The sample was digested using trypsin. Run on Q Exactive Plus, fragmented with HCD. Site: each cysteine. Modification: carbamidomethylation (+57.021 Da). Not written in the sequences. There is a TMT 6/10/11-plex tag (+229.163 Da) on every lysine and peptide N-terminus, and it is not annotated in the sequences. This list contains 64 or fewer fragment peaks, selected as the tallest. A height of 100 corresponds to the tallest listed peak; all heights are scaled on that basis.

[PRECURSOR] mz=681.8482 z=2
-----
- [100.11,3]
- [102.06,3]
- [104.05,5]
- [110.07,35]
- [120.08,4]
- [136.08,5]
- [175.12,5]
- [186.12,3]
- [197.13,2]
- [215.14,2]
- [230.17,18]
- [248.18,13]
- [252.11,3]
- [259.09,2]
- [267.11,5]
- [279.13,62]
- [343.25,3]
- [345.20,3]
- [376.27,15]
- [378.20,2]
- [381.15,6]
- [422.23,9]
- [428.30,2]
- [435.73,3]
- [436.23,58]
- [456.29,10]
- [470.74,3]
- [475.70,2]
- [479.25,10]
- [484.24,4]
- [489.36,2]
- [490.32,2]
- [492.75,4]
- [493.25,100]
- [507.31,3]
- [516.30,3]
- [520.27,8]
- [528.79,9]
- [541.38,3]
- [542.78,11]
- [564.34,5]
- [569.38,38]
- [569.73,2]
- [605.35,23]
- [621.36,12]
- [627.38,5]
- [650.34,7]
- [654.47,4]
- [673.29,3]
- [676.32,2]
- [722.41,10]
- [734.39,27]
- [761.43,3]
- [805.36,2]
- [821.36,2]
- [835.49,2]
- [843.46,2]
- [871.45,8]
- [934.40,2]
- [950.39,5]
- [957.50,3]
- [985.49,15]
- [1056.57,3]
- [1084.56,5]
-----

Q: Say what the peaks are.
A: 279.13 -> y2; 378.20 -> y3; 490.32 -> b2; 605.35 -> b3; 734.39 -> b4; 871.45 -> b5; 436.23 -> b5++; 985.49 -> b6; 493.25 -> b6++; 1084.56 -> b7; 542.78 -> b7++; 484.24 -> b6-H2O++; 843.46 -> a5; 957.50 -> a6; 1056.57 -> a7; 197.13 -> int. VP; 252.11 -> int. HN; 267.11 -> int. EH; 381.15 -> int. EHN; 102.06 -> immonium E; 110.07 -> immonium H; 120.08 -> immonium F; 136.08 -> immonium Y; 230.17 -> tag ion

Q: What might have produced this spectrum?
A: FLDEHNVPY
Match confidence: probable, 95%

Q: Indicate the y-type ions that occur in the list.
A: y2 and y3.

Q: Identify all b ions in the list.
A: b2, b3, b4, b5, b6 and b7.

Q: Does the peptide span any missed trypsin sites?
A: It has none.